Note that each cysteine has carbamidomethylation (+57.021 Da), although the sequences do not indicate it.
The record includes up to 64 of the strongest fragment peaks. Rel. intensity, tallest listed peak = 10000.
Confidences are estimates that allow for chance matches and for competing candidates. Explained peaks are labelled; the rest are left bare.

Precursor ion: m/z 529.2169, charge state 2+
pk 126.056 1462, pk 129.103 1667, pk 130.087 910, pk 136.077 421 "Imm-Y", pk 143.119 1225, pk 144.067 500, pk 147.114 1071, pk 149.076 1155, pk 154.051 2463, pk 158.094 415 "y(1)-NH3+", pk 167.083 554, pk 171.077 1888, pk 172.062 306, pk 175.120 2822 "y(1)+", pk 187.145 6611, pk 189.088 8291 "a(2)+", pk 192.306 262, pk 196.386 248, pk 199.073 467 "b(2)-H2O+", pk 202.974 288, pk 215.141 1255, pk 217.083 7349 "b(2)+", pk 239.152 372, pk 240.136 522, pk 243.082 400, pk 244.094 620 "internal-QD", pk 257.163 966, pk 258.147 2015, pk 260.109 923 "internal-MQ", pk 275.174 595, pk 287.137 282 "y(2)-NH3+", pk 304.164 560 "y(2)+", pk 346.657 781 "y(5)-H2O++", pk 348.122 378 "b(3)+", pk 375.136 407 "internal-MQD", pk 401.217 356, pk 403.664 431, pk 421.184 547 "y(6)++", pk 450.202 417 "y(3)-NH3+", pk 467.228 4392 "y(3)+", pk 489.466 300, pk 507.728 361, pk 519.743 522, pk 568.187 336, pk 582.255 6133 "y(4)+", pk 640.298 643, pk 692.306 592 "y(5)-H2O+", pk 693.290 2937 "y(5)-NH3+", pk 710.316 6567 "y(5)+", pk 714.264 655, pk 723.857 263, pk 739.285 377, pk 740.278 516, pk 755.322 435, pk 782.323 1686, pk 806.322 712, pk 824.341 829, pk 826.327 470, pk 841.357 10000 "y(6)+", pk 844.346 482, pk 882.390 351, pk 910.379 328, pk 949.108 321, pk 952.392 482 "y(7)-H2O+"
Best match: SEMQDYER
Estimated confidence: 99%
Not ruled out: none
Mods: none; Chemical formula: C42H64N12O18S; Calculated monoisotopic mass: 1056.4182 Da; Precursor mass error: +1.0 ppm; Share of listed intensity explained: 60%; Cleavages seen: 6 of 7; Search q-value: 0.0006; Source protein: Protein PRRC2C-like (LOC113493000, A0A7E5VE28); Protein's organism: Trichoplusia ni; Residues whose order the peaks leave open: S1-E2

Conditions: Source species: Trichoplusia ni. Sample details: strain: High Five cells; material: purified recombinant human UBR4/KCMF1/CALM1 complex with copurified insect proteins; extract: HisTrap affinity and size-exclusion purification. Digestion was done with trypsin. The mass spectrometer used was Orbitrap Exploris 480, with HCD as the fragmentation method.